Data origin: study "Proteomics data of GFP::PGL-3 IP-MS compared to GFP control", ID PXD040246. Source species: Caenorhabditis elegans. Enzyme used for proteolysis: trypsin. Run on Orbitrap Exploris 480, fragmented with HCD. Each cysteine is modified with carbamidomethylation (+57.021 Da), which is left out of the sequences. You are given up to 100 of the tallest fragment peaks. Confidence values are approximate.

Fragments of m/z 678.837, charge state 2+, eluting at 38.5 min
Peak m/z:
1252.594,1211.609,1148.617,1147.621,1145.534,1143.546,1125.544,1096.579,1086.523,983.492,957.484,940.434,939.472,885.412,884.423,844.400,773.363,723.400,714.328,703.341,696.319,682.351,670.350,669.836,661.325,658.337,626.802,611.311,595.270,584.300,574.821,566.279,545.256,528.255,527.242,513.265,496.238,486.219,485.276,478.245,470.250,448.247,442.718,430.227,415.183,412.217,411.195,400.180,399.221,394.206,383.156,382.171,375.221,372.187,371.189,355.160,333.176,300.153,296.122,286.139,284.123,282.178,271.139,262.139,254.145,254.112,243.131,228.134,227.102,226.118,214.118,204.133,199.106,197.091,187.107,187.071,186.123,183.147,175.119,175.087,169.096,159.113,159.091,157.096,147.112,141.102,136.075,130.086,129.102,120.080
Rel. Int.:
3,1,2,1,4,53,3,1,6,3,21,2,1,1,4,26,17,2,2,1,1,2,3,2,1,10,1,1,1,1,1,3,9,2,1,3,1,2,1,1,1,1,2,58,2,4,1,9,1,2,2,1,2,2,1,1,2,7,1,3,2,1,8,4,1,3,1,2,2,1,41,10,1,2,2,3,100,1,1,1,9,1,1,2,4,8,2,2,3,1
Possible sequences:
1. NVGELADLDPEGK: 0.99
Matched intensity: 82%
Backbone bonds with an ion: 11 of 12
Order not fixed by the main ion series: N1-V2
Fragment annotation: 129.102: y_1-H2O, 130.086: y_1-NH3, 147.112: y_1, 157.096: int VG, 186.123: a_2, 187.071: int GE, 187.107: y_2-NH3, 197.091: b_2-NH3, 199.106: int PE-CO, 204.133: y_2, 214.118: b_2, 227.102: int PE, 243.131: int EL, 254.112: b_3-NH3, 271.139: b_3, 284.123: int PEG, 286.139: int VGE, 300.153: int GEL, 333.176: y_3, 371.189: int GELA, 372.187: a_4, 382.171: b_4-H2O, 383.156: b_4-NH3, 399.221: int VGEL, 400.180: b_4, 412.217: y_4-H2O, 415.183: int ADLD, 430.227: y_4, 496.238: b_5-NH3, 513.265: b_5, 527.242: y_5-H2O, 545.256: y_5, 584.300: b_6, 658.337: y_6, 773.363: y_7, 844.400: y_8, 939.472: y_9-H2O, 957.484: y_9, 1086.523: y_10, 1125.544: y_11-H2O, 1143.546: y_11